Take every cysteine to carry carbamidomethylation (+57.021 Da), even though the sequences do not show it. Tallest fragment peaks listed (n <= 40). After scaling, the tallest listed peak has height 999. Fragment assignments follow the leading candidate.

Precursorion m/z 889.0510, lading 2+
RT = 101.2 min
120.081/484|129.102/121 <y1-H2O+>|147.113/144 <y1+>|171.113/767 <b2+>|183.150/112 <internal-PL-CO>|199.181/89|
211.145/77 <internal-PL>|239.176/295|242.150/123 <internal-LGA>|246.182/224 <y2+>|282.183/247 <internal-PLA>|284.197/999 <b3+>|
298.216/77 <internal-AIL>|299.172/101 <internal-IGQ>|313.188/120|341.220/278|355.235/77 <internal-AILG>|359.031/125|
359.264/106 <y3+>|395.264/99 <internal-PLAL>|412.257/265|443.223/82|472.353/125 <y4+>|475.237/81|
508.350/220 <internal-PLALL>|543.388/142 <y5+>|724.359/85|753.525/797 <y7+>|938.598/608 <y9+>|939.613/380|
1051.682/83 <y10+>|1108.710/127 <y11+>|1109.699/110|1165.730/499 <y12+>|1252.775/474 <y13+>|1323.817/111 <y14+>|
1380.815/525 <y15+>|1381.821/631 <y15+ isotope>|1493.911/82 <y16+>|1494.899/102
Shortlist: {"VAILGASGGIGQPLALLVK": "almost certain"}
Molecular formula: C82H145N21O22 | Theoretical neutral mass: 1776.0873 Da | Error: +0.1 ppm | Intensity explained: 76% | Backbone bonds with an ion: 15 of 18 | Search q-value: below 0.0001 | Protein: malate dehydrogenase (A0A3Q7GH43) | Location: 212-230 | Observed mass: 1776.087 Da

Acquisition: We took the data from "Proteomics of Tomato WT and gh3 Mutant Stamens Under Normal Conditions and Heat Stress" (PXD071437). The biological material was derived from Solanum lycopersicum. Digest: trypsin. The measurements were made on Q Exactive.